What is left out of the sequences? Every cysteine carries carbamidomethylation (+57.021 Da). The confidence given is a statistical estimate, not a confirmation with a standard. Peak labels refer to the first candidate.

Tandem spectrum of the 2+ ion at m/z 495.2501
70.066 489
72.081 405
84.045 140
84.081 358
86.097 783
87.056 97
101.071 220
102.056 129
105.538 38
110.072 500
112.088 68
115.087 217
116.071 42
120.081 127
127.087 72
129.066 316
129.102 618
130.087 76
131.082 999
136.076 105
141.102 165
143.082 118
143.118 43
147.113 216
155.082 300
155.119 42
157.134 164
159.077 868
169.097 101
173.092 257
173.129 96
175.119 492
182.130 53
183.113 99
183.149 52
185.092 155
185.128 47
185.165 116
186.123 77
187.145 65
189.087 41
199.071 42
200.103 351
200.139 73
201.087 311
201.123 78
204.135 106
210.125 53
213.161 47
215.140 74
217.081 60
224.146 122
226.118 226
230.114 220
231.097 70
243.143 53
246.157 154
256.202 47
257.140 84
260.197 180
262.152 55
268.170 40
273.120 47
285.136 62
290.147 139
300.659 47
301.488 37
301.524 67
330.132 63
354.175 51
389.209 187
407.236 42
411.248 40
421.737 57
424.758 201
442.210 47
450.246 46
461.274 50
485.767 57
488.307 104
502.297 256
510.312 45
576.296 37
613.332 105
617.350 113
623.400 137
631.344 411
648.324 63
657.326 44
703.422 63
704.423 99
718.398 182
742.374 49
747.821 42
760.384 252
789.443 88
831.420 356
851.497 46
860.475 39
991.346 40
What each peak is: 72.081 (imm. V) | 84.045 (imm. E-H2O) | 86.097 (imm. L/I) | 102.056 (imm. E) | 112.088 (imm. R-NH3) | 131.082 (a2) | 159.077 (b2) | 175.119 (y1) | 230.114 (b3) | 243.143 (y4-NH3++) | 273.120 (y2-NH3) | 290.147 (y2) | 330.132 (int(AEE)) | 502.297 (y4) | 613.332 (y5-H2O) | 631.344 (y5) | 742.374 (y6-H2O) | 760.384 (y6) | 831.420 (y7)
Call: SAAEELVDR
Confidence: confident
Other possibilities: n/a
Mods: none; Chemical formula: C40H68N12O17; Backbone bonds with an ion: 6 of 8; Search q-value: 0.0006; Neutral mass: 988.486 Da; Stretches of unproven order: S1-A2, L6-V7
Looks chimeric with: AGAATEVELK/2 at m/z 494.77, with 129.066 (b2) | 147.113 (y1) | 200.103 (b3) | 260.197 (y2) | 488.307 (y4) | 617.350 (y5) | 718.398 (y6) | 860.475 (y8)

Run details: Source species: Streptomyces peucetius subsp. caesius. The industrial Streptomyces peucetius strain G001 was engineered with aclarubicin and rhodomycin pathway genes and a dnrS deletion to produce N,N-dimethylated anthracyclines. Label-free quantitative proteomics of the engineered strain MAG304, grown in E1 medium and harvested after 2, 3 or 4 days, was used to check whether the P450 DoxA is abundant enough. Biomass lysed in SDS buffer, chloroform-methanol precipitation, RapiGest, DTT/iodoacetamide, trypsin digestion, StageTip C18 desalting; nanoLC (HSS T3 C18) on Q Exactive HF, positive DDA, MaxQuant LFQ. enzyme=trypsin. Acquisition: HCD on Q Exactive HF.